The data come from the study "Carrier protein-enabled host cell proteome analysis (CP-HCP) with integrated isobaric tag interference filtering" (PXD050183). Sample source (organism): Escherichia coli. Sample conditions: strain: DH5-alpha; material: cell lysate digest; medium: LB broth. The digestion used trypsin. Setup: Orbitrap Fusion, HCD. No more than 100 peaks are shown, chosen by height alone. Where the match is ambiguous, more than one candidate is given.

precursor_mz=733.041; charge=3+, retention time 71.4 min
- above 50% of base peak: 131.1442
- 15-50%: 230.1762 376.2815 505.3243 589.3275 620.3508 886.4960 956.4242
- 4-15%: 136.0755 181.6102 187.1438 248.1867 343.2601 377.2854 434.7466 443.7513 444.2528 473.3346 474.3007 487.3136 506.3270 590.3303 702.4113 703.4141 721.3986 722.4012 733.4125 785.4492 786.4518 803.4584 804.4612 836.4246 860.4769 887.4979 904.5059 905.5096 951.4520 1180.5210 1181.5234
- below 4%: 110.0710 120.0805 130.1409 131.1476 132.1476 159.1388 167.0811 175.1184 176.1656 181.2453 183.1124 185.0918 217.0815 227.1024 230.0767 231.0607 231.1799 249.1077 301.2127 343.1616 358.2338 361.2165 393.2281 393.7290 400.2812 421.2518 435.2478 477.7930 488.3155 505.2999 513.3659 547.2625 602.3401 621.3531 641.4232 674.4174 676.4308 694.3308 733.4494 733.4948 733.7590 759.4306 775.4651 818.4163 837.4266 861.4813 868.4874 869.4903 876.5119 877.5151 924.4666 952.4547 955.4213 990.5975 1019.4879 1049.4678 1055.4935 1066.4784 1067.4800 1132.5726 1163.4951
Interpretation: (tmt)-LMDLTTLNDDDTDEK(tmt) [99%]
PTMs: a TMT 6/10/11-plex tag on the N-terminus and a TMT 6/10/11-plex tag on K15 | Calculated monoisotopic mass: 2196.0873 Da | Explained intensity: 66% | Backbone bonds with an ion: 14 of 14 | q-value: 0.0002 | From protein: Deoxyribose-phosphate aldolase (deoC, Q8XB36) | Protein positions: 14-28 | Species: Escherichia coli | Precursor neutral mass: 2196.101 Da | Stretches of unproven order: none
Ions assigned: tag reporter at 130.14, tag reporter at 131.14, tag reporter at 131.15, tag reporter isotope at 132.15, int DT at 217.08, int ND at 230.08, int DD at 231.06, int LND at 343.16, b1 at 343.26, y1 at 376.28, y1 isotope at 377.29, b2 at 474.30, y2-18 at 487.31, y2-18 isotope at 488.32, y2 at 505.32, y2 isotope at 506.33, b3 at 589.33, b3 isotope at 590.33, y3-18 at 602.34, y3 at 620.35, y3 isotope at 621.35, a4 at 674.42, b4 at 702.41, b4 isotope at 703.41, y4 at 721.40, y4 isotope at 722.40, a5 at 775.47, b5-18 at 785.45, b5-18 isotope at 786.45, b5 at 803.46, b5 isotope at 804.46, y5-18 at 818.42, y5 at 836.42, y5 isotope at 837.43, a6 at 876.51, a6 isotope at 877.52, b6-18 at 886.50, b6-18 isotope at 887.50, b6 at 904.51, b6 isotope at 905.51, y6 at 951.45, y6 isotope at 952.45, y7-17 at 1049.47, y7 at 1066.48, y7 isotope at 1067.48, y8-17 at 1163.50, y8 at 1180.52, y8 isotope at 1181.52